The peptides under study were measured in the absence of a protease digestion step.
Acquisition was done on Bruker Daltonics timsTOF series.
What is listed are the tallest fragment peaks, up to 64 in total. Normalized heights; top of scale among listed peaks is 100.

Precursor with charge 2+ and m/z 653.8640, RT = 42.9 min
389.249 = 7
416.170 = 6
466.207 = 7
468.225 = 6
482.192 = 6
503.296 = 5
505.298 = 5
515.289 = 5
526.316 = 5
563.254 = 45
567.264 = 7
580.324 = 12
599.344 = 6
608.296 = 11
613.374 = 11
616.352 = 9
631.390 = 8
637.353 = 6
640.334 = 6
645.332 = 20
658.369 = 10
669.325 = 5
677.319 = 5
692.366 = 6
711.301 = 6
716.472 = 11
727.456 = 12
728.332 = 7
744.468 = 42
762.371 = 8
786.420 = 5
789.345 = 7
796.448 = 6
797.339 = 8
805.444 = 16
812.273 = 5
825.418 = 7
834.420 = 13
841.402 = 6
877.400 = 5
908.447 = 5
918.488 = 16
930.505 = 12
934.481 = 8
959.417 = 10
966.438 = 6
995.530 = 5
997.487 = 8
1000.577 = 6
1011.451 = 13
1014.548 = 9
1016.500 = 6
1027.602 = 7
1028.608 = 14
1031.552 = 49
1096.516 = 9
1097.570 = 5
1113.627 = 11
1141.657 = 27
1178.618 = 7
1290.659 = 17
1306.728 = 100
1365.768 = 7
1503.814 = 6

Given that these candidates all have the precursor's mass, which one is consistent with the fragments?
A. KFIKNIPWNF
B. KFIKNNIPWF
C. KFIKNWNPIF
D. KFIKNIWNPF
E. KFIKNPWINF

A, i.e. KFIKNIPWNF. Ion types: b and y; matched: 10 for A, 6 for B, 7 for C, 8 for D and 7 for E.

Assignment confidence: 99%
Peak identities: b3 = 389.249, y3 = 466.207, int FIKN = 503.296, b8-H2O++ = 505.298, y4 = 563.254, b5-H2O = 613.374, b5 = 631.390, prec-NH3++ = 645.332, a6 = 716.472, b6-NH3 = 727.456, b6 = 744.468, y7 = 918.488, y8-NH3 = 1014.548, b8 = 1027.602, y8 = 1031.552, b9 = 1141.657, y9 = 1178.618, prec = 1306.728